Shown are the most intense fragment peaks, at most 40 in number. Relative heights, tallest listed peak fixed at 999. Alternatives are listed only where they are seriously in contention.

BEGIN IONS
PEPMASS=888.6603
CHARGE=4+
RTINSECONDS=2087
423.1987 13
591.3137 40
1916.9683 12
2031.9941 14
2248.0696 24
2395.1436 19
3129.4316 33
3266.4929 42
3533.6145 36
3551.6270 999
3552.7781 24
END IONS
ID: DGIHGATMSSAEFSEDSEEKRPTVQVGDPFAEK
Reliability: 0.60
Measured neutral mass: 3550.612 Da
Fragment ions: b4 at 423.20, y5 at 591.31, y17 at 1916.97, y18 at 2031.99, y20 at 2248.07, y21 at 2395.14, y29 at 3129.43, y30 at 3266.49, precursor at 3551.63

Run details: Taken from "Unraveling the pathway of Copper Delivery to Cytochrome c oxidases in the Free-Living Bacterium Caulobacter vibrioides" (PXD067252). Taxon: Caulobacter vibrioides NA1000. The protease here was trypsin. Instrument for these spectra: timsTOF Pro.